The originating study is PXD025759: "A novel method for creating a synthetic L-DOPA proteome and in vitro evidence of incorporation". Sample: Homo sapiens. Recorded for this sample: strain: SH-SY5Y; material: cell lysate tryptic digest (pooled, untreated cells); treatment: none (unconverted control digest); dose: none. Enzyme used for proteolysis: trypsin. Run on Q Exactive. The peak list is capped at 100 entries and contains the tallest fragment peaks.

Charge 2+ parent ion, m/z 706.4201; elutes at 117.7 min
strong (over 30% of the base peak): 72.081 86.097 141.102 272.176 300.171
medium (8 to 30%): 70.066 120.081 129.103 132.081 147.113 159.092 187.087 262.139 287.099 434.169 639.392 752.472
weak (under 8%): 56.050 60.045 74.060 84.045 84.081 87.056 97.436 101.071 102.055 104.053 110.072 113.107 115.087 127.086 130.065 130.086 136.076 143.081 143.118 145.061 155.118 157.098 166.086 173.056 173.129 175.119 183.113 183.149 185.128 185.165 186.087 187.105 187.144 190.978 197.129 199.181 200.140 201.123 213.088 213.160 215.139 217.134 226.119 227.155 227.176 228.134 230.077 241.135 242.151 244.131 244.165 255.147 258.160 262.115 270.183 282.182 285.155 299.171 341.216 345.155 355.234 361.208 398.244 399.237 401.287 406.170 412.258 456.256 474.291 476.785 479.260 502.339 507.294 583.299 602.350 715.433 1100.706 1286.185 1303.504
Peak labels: V immonium 72.081; Q-NH3 immonium 84.045; K-NH3 immonium 84.081; L/I immonium 86.097; Q immonium 101.071; y1-H2O 129.103; y1-NH3 130.086; y1 147.113; int. VG 157.098; W immonium 159.092; int. LV-CO 185.165; int. GQ 186.087; int. LL-CO 199.181; int. LV 213.160; int. LL 227.176; int. QL 242.151; y2-H2O 244.131; y2 262.139; a2 272.176; int. VGQ 285.155; int. GQL 299.171; b2 300.171; int. QLV 341.216; int. QLL 355.234; y3 361.208; b3 399.237; int. GQLL 412.258; b4 456.256; y4 474.291; y5 602.350; y6 715.433
Top candidate: LWVGQLLQLVDK, probability 0.99
Mods: none
Elemental formula: C67H110N16O17
Theoretical neutral mass: 1410.8235 Da
Matched intensity: 56%
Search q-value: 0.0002
Organism: Homo sapiens
Order taken from the database: L1-W2, Q5-L6